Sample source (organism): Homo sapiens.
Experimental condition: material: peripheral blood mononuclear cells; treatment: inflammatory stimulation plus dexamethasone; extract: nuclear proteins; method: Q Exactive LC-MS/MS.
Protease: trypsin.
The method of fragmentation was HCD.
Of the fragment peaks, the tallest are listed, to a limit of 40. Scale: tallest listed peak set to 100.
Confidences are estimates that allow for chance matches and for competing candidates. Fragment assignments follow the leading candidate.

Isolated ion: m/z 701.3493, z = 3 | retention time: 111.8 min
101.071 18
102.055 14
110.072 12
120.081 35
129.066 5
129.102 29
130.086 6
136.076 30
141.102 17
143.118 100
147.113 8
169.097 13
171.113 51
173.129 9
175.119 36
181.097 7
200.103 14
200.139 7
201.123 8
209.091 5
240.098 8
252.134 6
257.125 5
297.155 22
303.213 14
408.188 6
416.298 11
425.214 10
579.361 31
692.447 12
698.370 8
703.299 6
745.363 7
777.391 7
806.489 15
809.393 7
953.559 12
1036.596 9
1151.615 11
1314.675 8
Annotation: 175.12 = y1 +R | 303.21 = y2 +K | 416.30 = y3 +I | 579.36 = y4 +Y | 692.45 = y5 +I | 806.49 = y6 +N | 953.56 = y7 +F | 171.11 = b2 +AV | 200.14 = y3-NH3++ | 1036.60 = y8-CH4SO | 1151.62 = y9-CH4SO | 745.36 = y11-NH3++ | 809.39 = y12-NH3++ | 143.12 = a2 | 141.10 = int(PA-CO) | 169.10 = int(PA) | 200.10 = int(AQ) | 257.13 = int(QQ) | 297.16 = int(PAQ) | 425.21 = int(PAQQ) | 101.07 = imm Q | 102.06 = imm E | 120.08 = imm F | 136.08 = imm Y
Assignment: AVEPAQQYDM(ox)FNIYIKR
Confidence in the match: confident, 99%
Molecular formula: C95H144N24O28S; Calculated monoisotopic mass: 2101.0303 Da; Backbone bonds with an ion: 8 of 16; Source protein: Pre-mRNA-splicing factor SYF1 (XAB2, Q9HCS7); Position in protein: 622-638; Species: Homo sapiens; Residues the ladder does not order: A1-V2, E3-M10